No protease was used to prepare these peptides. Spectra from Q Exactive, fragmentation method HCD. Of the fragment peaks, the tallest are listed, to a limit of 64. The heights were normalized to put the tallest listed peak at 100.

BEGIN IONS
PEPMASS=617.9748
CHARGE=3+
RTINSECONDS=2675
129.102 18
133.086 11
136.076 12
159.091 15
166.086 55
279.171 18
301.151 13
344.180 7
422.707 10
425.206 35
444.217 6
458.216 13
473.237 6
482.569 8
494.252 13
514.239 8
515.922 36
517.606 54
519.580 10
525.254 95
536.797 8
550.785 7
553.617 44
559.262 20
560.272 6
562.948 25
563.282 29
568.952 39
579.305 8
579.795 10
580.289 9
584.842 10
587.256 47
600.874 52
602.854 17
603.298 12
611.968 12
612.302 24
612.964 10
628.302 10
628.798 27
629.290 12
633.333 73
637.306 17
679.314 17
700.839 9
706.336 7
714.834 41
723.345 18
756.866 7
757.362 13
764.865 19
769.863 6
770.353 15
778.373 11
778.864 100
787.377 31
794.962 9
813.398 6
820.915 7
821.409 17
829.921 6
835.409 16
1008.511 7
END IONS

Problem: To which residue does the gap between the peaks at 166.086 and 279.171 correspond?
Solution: Taking the difference yields 113.085, in agreement with leucine or isoleucine (L/I), residue mass 113.084.

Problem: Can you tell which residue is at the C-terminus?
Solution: Phenylalanine (F)

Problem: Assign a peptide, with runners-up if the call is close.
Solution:
#1 WDRETRSARDTAQIF (0.99)

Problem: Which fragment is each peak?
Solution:
166.086	y1
279.171	y2
1008.511	y9
633.333	y11++
517.606	y13+++
458.216	b3
587.256	b4
422.707	b6++
579.795	b9++
637.306	b10++
723.345	b12++
787.377	b13++
628.302	b10-H2O++
628.798	b10-NH3++
679.314	b11-NH3++
714.834	b12-NH3++
778.373	b13-H2O++
778.864	b13-NH3++
835.409	b14-NH3++
559.262	a4
611.968	parent-H2O+++
612.302	parent-NH3+++
301.151	int TAQ
444.217	int ARDT
159.091	W immonium